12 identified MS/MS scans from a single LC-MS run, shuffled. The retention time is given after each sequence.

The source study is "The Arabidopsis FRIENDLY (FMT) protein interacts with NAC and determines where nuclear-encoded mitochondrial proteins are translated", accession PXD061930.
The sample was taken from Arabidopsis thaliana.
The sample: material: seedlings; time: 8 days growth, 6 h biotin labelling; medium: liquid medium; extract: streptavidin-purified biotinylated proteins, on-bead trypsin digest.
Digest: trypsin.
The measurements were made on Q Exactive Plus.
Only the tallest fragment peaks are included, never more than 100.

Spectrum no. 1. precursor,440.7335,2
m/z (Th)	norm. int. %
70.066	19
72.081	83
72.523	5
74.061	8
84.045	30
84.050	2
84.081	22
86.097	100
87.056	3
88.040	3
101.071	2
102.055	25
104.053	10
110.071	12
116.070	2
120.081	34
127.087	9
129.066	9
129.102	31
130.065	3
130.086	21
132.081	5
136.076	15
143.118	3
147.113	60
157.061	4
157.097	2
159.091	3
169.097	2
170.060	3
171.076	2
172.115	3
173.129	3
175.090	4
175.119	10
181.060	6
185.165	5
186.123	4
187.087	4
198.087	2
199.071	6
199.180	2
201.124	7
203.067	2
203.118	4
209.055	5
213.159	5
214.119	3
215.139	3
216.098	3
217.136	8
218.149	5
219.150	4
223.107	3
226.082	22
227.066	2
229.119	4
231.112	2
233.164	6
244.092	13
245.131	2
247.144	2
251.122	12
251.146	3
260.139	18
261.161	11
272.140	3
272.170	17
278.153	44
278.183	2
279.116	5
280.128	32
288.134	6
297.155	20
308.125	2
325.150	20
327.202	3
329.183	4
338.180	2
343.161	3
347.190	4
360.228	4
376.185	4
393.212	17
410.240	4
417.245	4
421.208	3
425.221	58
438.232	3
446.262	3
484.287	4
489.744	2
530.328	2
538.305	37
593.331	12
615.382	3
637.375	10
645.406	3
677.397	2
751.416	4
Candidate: ENVLFMK
Reliability: 99%
Matched peaks:
86.097  immonium L/I
72.081  immonium V
147.113  y1
425.221  y3
278.153  y2
538.305  y4
120.081  immonium F
129.102  y1-H2O
84.045  immonium E-H2O
102.055  a1
84.081  immonium K-NH3
226.082  b2-H2O
130.086  y1-NH3
325.150  b3-H2O
244.092  b2
251.122  internal-FM-CO
261.161  internal-LF
637.375  y5
104.053  immonium M
233.164  internal-LF-CO
185.165  internal-VL-CO
279.116  internal-FM
213.159  internal-VL
751.416  y6
360.228  internal-VLF
186.123  internal-NV-CO
87.056  immonium N
327.202  internal-NVL
343.161  b3
214.119  internal-NV
216.098  a2
438.232  b4-H2O
227.066  b2-NH3
RT: 80.4 min

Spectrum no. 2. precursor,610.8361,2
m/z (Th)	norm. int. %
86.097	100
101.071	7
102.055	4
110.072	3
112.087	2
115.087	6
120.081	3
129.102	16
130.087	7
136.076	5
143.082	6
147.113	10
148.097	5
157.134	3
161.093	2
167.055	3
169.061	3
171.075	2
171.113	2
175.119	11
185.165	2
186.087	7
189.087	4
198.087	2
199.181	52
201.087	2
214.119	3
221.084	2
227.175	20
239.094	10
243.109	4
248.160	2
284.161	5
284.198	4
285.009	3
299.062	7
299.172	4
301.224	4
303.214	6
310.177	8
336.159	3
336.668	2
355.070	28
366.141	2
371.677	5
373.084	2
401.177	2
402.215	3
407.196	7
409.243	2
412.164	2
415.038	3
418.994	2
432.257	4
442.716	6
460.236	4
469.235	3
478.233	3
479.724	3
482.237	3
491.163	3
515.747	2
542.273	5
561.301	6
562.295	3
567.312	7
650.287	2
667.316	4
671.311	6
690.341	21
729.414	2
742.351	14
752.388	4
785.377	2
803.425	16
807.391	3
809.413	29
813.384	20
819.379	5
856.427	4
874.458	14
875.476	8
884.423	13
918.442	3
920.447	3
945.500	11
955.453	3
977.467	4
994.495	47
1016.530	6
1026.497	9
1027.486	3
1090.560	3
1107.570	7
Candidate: ILGQGGQGTVYK
Reliability: 90%
Alternative assignments: IIGQGGQGTVYK - 5%
Matched peaks (top candidate):
86.097  immonium L/I
199.181  a2
994.495  y10
809.413  y8
227.175  b2
129.102  y1-H2O
147.113  y1
310.177  y2
567.312  y5
101.071  immonium Q
186.087  internal-GQ
1107.570  y11
130.087  y1-NH3
136.076  immonium Y
460.236  y9-H2O 2+
752.388  y7
243.109  internal-GQG
284.198  b3
299.172  internal-LGQ
977.467  y10-NH3
469.235  y9 2+
920.447  y9-NH3
1090.560  y11-NH3
171.113  internal-LG
409.243  y3
Apparently also in the isolation window: RQQEEAAAAAIEEEKR (3+, m/z 610.31): y1 175.119, y2 303.214, y3 432.257, y4 561.301, b5 671.311, y5 690.341, b6 742.351, y6 803.425, b7 813.384, y7 874.458, b8 884.423, y8 945.500, b9 955.453, y9 1016.530, b10 1026.497
RT: 60.2 min

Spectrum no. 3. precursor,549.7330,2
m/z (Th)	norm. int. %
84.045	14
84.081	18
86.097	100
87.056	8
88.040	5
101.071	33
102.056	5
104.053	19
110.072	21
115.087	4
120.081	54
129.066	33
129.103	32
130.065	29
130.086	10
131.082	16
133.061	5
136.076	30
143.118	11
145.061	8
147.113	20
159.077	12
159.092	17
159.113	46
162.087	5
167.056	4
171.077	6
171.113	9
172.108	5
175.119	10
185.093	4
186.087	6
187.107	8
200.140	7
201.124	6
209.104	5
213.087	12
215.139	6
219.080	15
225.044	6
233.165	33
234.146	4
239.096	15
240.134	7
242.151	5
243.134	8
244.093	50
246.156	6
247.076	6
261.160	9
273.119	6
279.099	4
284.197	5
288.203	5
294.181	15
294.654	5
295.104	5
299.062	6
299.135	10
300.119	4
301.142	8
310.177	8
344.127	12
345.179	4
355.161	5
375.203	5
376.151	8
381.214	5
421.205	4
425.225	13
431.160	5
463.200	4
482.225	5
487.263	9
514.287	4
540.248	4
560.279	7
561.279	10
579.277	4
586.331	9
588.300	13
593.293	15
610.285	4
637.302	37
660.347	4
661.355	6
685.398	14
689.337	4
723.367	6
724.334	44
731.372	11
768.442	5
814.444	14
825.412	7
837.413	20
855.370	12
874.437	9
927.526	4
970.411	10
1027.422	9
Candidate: AGDMSPDMFK
Reliability: 99%
Matched peaks:
120.081  immonium F
244.093  b3
724.334  y6
637.302  y5
101.071  a2
129.066  b2
129.103  y1-H2O
147.113  y1
104.053  immonium M
84.081  immonium K-NH3
294.181  y2
425.225  y3
855.370  y7
344.127  internal-PDM
130.086  y1-NH3
970.411  y8
1027.422  y9
431.160  internal-DMSP
88.040  immonium D
300.119  internal-SPD
540.248  y4
RT: 79.4 min

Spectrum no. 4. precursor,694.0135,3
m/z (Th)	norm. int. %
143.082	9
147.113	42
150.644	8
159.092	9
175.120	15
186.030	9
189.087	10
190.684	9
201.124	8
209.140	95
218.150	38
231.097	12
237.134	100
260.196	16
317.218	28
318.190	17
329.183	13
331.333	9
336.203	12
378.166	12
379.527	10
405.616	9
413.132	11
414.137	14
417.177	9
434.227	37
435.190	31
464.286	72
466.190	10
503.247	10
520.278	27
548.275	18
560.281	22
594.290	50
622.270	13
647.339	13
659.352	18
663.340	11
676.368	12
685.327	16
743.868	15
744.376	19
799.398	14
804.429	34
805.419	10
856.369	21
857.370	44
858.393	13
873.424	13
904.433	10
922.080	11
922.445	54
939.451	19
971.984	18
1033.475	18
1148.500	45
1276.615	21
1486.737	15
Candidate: HVVEEPLKDEQENVSEAK
Reliability: 99%
Matched peaks:
237.134  b2
209.140  a2
922.445  y16 2+
594.290  b5
1148.500  y10
147.113  y1
218.150  y2
434.227  y4
804.429  b7
1276.615  y11
744.376  y13 2+ 13C
1033.475  y9
971.984  y17 2+
318.190  b3-H2O
1486.737  y13
743.868  y13 2+
799.398  y14-H2O 2+
329.183  y3-H2O
647.339  y6
336.203  b3
904.433  y8
201.124  y2-NH3
RT: 62.0 min

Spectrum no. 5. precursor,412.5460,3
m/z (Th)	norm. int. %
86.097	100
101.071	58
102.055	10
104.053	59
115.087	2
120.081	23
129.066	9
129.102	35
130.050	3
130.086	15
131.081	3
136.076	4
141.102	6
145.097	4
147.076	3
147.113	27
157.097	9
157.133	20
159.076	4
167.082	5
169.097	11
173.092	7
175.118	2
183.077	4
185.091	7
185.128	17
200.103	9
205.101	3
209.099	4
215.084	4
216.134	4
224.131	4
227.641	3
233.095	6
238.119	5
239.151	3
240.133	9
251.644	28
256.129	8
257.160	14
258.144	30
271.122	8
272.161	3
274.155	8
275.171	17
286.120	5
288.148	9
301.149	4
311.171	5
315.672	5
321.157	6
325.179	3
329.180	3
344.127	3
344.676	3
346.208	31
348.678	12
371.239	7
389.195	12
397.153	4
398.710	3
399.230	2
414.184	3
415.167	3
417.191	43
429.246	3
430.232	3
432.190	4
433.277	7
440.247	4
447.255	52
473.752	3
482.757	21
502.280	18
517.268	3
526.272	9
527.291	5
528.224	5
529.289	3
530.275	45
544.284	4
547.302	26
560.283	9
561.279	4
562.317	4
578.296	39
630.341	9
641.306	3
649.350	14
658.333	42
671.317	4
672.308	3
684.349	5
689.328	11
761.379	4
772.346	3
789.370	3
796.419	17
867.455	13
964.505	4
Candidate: MRELQMTAQK
Reliability: 99%
Matched peaks:
86.097  immonium L/I
104.053  immonium M
101.071  immonium Q
447.255  y4
530.275  b4
417.191  b3
658.333  b5
578.296  y5
129.102  y1-H2O
346.208  y3
258.144  y2-NH3
147.113  y1
502.280  a4
275.171  y2
130.086  y1-NH3
257.160  y2-H2O
389.195  a3
689.328  y6-NH3
102.055  immonium E
288.148  b2
200.103  internal-AQ
560.283  y5-H2O
630.341  a5
271.122  b2-NH3
173.092  internal-TA
321.157  b5-NH3 2+
233.095  internal-MT
527.291  internal-RELQ
145.097  internal-TA-CO
544.284  y9-NH3 2+
761.379  a6
215.084  internal-MT-H2O
301.149  internal-TAQ
209.099  b3 2+
432.190  internal-QMTA
224.131  y4 2+
429.246  y4-H2O
641.306  b5-NH3
430.232  y4-NH3
344.676  y6-H2O 2+
789.370  b6
329.180  y3-NH3
205.101  internal-MT-CO
772.346  b6-NH3
Apparently also in the isolation window: LASPAFSEASKK (3+, m/z 412.56): b2 185.128, b3 272.161, y4 433.277, b5 440.247, y5 562.317, y6 649.350, y7 796.419, y8 867.455, y9 964.505
RT: 47.1 min

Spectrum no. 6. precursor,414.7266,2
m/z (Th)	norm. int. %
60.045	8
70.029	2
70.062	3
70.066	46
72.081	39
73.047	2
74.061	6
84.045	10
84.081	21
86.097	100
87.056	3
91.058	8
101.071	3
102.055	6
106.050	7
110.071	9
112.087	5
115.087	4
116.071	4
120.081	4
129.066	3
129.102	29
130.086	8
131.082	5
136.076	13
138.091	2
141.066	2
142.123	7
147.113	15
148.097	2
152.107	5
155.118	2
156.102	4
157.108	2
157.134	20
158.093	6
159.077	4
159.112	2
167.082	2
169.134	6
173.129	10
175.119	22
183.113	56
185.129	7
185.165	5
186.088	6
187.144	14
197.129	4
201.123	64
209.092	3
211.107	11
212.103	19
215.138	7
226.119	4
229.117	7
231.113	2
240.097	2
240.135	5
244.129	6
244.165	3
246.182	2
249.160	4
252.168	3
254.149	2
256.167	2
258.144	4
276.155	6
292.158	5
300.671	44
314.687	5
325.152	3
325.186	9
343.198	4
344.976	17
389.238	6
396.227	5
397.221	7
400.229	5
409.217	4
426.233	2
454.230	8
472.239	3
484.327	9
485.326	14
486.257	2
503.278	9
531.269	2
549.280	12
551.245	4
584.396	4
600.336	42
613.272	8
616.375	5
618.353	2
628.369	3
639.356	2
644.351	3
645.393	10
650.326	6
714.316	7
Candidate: EVPNIEK
Reliability: 95%
Matched peaks:
86.097  immonium L/I
201.123  a2
70.066  immonium P
300.671  y5 2+
600.336  y5
72.081  immonium V
129.102  y1-H2O
84.081  immonium K-NH3
212.103  internal-PN
147.113  y1
211.107  b2-H2O
84.045  immonium E-H2O
325.186  internal-PNI
503.278  y4
130.086  y1-NH3
454.230  internal-PNIE
229.117  b2
169.134  internal-VP-CO
102.055  a1
276.155  y2
389.238  y3
292.158  y5-NH3 2+
197.129  internal-VP
258.144  y2-H2O
87.056  immonium N
486.257  y4-NH3
RT: 40.5 min

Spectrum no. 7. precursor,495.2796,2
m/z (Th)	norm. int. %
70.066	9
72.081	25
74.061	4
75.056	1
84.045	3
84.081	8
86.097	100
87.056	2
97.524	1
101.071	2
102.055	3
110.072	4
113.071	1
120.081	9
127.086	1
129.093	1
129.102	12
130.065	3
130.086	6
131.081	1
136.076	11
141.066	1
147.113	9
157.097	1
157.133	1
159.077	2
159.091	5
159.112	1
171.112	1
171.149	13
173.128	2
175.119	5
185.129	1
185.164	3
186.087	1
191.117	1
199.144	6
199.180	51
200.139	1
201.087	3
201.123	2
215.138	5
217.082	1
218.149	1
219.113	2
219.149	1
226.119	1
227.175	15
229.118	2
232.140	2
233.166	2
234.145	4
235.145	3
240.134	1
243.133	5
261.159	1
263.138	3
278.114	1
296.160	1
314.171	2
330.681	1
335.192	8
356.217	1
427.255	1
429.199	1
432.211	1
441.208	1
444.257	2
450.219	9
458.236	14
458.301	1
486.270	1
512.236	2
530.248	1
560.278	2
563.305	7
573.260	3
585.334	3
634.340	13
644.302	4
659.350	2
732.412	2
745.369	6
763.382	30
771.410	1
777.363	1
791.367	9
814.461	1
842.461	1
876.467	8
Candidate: LLEAIDTSK
Reliability: 99%
Matched peaks:
86.097  immonium L/I
199.180  a2
763.382  y7
227.175  b2
634.340  y6
129.102  y1-H2O
147.113  y1
450.219  y4
84.081  immonium K-NH3
335.192  y3
876.467  y8
563.305  y5
745.369  y7-H2O
130.086  y1-NH3
243.133  internal-LE
215.138  internal-LE-CO
234.145  y2
74.061  immonium T
84.045  immonium E-H2O
201.087  internal-EA
102.055  immonium E
201.123  internal-ID-CO
314.171  internal-LEA
229.118  internal-ID
217.082  internal-DT
429.199  internal-EAID
356.217  b3
185.129  internal-AI
296.160  internal-LEA-H2O
427.255  b4
157.133  internal-AI-CO
486.270  precursor-H2O 2+
432.211  y4-H2O
RT: 65.3 min

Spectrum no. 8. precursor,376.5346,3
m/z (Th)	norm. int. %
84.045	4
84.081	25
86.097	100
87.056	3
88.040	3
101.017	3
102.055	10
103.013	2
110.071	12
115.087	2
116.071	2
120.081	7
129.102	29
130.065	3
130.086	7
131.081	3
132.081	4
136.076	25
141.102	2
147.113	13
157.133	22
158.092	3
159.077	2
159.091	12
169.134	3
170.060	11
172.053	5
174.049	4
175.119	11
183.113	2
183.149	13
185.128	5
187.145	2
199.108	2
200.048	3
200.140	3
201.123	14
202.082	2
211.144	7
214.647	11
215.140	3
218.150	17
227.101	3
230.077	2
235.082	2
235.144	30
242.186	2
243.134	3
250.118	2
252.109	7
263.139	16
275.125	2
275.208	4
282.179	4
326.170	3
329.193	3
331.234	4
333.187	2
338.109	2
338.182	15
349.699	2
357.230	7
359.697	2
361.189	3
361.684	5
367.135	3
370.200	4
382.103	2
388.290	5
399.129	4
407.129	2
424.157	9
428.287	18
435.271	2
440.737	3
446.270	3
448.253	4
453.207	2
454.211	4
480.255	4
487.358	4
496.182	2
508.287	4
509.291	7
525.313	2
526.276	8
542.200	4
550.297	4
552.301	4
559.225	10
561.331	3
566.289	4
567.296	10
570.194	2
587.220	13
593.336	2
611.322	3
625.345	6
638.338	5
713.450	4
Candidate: NHDGYLPIAK
Reliability: 99%
Matched peaks:
86.097  immonium L/I
129.102  y1-H2O
84.081  immonium K-NH3
136.076  immonium Y
428.287  y4
218.150  y2
201.123  y2-NH3
587.220  b5
147.113  y1
110.071  immonium H
214.647  y4 2+
559.225  a5
424.157  b4
252.109  b2
130.086  y1-NH3
331.234  y3
282.179  internal-PIA
87.056  a1
88.040  immonium D
367.135  b3
200.140  y2-H2O
235.082  b2-NH3
407.129  b4-NH3
570.194  b5-NH3
RT: 60.5 min

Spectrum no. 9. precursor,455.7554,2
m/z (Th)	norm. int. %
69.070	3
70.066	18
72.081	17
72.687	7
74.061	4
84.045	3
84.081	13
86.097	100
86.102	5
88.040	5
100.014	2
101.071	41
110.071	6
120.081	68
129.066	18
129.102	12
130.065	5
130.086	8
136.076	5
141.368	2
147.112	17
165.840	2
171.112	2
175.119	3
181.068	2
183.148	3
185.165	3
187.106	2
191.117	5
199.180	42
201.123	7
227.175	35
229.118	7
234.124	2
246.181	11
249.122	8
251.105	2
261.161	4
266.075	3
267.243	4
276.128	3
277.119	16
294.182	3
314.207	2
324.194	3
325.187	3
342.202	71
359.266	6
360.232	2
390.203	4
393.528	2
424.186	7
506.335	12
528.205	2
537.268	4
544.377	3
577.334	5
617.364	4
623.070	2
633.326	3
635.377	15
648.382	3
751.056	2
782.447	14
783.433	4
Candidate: GAFEFLVK
Reliability: 99%
Matched peaks:
86.097  immonium L/I
120.081  immonium F
101.071  a2
129.066  b2
147.112  y1
72.081  immonium V
277.119  internal-FE
635.377  y5
782.447  y6
84.081  immonium K-NH3
506.335  y4
129.102  y1-H2O
246.181  y2
130.086  y1-NH3
249.122  internal-FE-CO
424.186  internal-FEF
359.266  y3
390.203  internal-EFL
261.161  internal-FL
537.268  internal-FEFL
617.364  y5-H2O
84.045  immonium E-H2O
RT: 106.6 min

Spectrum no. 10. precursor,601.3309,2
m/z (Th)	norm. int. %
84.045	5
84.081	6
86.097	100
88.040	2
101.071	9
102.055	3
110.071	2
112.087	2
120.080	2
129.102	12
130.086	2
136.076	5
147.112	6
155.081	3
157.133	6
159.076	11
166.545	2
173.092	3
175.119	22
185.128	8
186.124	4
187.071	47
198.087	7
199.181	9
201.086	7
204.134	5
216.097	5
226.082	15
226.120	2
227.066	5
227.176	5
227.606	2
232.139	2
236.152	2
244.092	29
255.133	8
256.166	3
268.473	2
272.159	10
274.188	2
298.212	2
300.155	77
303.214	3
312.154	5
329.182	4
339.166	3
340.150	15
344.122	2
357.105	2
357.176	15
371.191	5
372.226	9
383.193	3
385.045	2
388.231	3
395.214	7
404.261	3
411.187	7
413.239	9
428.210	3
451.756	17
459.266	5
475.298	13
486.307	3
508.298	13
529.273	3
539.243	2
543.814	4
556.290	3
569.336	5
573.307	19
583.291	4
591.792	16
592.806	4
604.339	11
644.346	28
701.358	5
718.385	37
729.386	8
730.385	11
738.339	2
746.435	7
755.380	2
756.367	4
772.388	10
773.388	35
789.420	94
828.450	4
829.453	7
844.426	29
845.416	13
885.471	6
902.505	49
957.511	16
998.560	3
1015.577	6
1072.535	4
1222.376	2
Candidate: DALLANEATKR
Reliability: 99%
Matched peaks:
86.097  immonium L/I
789.420  y7
300.155  b3
902.505  y8
187.071  b2
718.385  y6
175.119  y1
451.756  y8 2+
508.298  y9 2+
475.298  y4
159.076  a2
604.339  y5
272.159  a3
772.388  y7-NH3
199.181  internal-LL-CO
413.239  b4
185.128  internal-AL
395.214  y7 2+
201.086  internal-EA
84.081  immonium K-NH3
885.471  y8-NH3
157.133  internal-AL-CO
701.358  y6-NH3
84.045  immonium E-H2O
227.176  internal-LL
543.814  y10 2+
173.092  internal-AT
404.261  y3
102.055  immonium E
155.081  internal-AT-H2O
998.560  y9-NH3
303.214  y2
298.212  internal-ALL
88.040  a1
112.087  immonium R-NH3
Apparently also in the isolation window: QDLAEANANVR (2+, m/z 600.80): b2 244.092, y2 274.188, b3 357.176, y3 388.231, b4 428.210, y4 459.266, y5 573.307, y6 644.346, y7 773.388, y8 844.426, y9 957.511, y10 1072.535
RT: 48.9 min

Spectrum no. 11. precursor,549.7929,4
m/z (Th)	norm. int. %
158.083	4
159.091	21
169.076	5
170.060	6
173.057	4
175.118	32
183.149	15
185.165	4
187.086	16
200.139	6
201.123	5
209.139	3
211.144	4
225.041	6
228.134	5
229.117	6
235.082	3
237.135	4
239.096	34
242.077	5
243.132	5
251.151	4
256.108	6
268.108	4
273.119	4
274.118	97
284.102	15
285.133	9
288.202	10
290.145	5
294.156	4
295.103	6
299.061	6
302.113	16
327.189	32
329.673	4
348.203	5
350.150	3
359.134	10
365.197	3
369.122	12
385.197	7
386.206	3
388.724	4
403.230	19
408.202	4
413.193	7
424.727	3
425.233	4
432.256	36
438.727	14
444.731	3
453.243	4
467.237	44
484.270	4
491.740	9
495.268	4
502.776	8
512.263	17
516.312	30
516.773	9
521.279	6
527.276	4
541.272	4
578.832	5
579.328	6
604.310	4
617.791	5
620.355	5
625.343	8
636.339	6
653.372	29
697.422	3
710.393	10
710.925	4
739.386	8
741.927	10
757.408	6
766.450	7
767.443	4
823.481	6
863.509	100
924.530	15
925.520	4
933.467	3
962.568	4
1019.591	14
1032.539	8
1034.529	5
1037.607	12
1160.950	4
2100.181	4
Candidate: DWGAFHVINHGVPIHLLDR
Reliability: 99%
Matched peaks:
863.509  y7
274.118  a2
432.256  y7 2+
175.118  y1
327.189  y5 2+
516.312  y4
653.372  y5
159.091  immonium W
403.230  y3
302.113  b2
284.102  b2-H2O
183.149  internal-PI-CO
1019.591  y9
359.134  b3
741.927  y13 2+
285.133  internal-FH
1032.539  y18-NH3 2+
413.193  internal-GAFH
766.450  y6
636.339  b17 3+
229.117  internal-LD
579.328  y10 2+ 13C
200.139  internal-IN-CO
348.203  internal-PIH
578.832  y10 2+
290.145  y2
228.134  internal-IN
201.123  internal-LD-CO
617.791  b11 2+
237.135  internal-HV
294.156  internal-HGV
211.144  internal-PI
251.151  internal-IH
273.119  y2-NH3
962.568  y8
209.139  internal-HV-CO
386.206  y3-NH3
RT: 133.2 min

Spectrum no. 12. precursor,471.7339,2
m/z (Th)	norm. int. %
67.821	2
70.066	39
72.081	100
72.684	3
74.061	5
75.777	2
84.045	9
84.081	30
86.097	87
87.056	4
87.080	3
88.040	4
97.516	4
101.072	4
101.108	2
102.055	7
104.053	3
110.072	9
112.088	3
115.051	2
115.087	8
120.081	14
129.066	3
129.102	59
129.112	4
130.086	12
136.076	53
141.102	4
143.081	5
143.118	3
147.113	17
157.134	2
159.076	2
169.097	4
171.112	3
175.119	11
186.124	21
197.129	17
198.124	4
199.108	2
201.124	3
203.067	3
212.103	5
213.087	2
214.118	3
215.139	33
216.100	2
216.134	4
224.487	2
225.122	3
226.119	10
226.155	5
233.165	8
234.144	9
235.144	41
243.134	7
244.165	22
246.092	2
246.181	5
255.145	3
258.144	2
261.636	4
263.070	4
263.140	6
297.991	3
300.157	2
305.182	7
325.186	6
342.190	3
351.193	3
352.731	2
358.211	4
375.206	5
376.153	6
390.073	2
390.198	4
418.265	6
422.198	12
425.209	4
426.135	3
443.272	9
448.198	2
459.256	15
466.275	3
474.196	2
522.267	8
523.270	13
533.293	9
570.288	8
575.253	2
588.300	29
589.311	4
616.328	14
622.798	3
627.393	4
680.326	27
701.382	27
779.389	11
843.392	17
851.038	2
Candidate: VYM[Oxidation]DLASK
Reliability: 99%
Matched peaks:
72.081  immonium V
86.097  immonium L/I
129.102  y1-H2O
136.076  immonium Y
235.144  a2
84.081  immonium K-NH3
680.326  y6
147.113  y1
843.392  y7
616.328  y6-CH4SO
422.198  y7 2+
130.086  y1-NH3
779.389  y7-CH4SO
234.144  y2
533.293  y5
305.182  y3
418.265  y4
376.153  internal-M[Oxidation]DL
263.140  b2
216.134  y2-H2O
88.040  immonium D
390.198  y7-CH4SO 2+
104.053  immonium M
201.124  y4-NH3 2+
426.135  internal-YM[Oxidation]D
300.157  internal-DLA
101.108  immonium K
258.144  y5-H2O 2+
Apparently also in the isolation window: EIIETNPK (2+, m/z 472.26): b2 243.134, y2 244.165, y3 358.211, y4 459.256, y5 588.300, y6 701.382
RT: 41.2 min